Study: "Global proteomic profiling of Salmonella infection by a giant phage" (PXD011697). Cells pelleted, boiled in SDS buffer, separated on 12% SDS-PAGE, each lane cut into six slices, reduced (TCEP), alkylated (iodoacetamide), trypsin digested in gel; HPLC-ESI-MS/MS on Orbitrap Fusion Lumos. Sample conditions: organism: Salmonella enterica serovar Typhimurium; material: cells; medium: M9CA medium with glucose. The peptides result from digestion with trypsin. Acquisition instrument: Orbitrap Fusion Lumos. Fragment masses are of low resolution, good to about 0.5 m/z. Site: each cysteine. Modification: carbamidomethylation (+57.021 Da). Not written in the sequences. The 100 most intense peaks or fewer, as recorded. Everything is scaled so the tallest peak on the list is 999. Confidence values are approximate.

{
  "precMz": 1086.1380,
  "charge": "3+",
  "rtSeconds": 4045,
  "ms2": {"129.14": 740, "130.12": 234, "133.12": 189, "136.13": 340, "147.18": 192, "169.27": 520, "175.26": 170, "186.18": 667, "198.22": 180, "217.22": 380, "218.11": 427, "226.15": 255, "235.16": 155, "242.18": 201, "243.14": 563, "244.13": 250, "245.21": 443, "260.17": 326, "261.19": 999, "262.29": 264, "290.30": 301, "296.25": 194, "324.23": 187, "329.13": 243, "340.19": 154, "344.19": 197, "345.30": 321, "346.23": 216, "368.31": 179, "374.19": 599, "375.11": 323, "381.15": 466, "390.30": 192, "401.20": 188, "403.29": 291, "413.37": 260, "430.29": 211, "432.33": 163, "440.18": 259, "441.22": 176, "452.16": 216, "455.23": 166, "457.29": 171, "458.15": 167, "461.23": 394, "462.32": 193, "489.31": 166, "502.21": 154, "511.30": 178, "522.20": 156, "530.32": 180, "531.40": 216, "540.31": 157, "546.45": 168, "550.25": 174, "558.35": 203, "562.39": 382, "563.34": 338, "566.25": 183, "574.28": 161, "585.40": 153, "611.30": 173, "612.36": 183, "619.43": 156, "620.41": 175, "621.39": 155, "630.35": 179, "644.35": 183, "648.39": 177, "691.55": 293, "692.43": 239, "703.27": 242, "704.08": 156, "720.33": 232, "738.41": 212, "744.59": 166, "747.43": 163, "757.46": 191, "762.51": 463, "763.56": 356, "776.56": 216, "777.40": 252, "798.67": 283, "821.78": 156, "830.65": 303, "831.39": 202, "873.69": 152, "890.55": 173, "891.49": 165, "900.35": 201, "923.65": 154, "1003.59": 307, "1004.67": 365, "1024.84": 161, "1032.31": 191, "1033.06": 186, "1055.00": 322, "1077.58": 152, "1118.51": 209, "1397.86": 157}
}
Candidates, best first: {"GQGCYATGAGTGIGCYMM(ox)GNDDLKAETSINK": "medium", "GQGCYATGAGTGIGCYM(ox)MGNDDLKAETSINK": "very low"}
These differ only in where the modification sits.
Measured neutral mass: 3255.392 Da
Peak labels (top candidate): 147.18 y1, 261.19 y2, 374.19 y3, 461.23 y4, 562.39 y5, 691.55 y6, 762.51 y7, 890.55 y8, 776.56 y14 2+, 923.65 y16 2+, 1032.31 y18 2+, 186.18 b2, 243.14 b3, 403.29 b4, 566.25 b5, 738.41 b7, 129.14 y1-H2O, 226.15 b3-NH3, 777.40 b8-H2O, 1003.59 y9 or y17 2+, 1118.51 y10 or b22-H2O 2+, 136.13 immonium Y